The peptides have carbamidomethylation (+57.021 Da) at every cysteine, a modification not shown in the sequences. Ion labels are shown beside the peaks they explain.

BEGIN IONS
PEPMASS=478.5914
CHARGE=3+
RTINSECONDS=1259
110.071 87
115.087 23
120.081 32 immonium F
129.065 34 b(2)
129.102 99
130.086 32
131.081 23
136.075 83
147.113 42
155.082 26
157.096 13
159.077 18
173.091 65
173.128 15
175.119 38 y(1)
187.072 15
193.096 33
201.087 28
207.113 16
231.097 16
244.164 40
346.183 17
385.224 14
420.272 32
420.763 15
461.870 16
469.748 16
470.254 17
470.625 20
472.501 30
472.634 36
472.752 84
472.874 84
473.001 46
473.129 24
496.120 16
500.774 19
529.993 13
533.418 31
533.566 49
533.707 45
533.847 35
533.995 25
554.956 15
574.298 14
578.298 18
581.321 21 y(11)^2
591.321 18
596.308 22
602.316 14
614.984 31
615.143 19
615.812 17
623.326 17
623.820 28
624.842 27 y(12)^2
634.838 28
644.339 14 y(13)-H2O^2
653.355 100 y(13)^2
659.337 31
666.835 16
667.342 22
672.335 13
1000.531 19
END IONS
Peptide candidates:
* GAGSIREAGGAFGKR [90%]
Formula: C60H100N22O19
Error: -0.8 ppm
Intensity explained: 14%
Bond coverage: 4 of 14

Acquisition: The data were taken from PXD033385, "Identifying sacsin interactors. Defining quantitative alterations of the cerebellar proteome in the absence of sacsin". Species in the dataset: Homo sapiens and Mus musculus. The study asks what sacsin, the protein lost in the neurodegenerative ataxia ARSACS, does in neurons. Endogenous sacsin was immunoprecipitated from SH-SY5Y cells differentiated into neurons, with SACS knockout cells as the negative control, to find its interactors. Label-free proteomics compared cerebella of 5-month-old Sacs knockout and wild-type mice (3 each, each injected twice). Mouse cerebellum lysed in 8 M urea, in-solution trypsin digestion, label-free nLC-ESI-MS/MS on Orbitrap Exploris 480; sacsin immunoprecipitation eluates from differentiated SH-SY5Y cells analysed on Q Exactive HF. Recorded for this sample: strain: C57BL/6; material: cerebellum; genotype: wild type; extract: whole tissue lysate (8 M urea); method: Orbitrap Exploris 480. The digesting enzyme was trypsin. Fragmentation | HCD.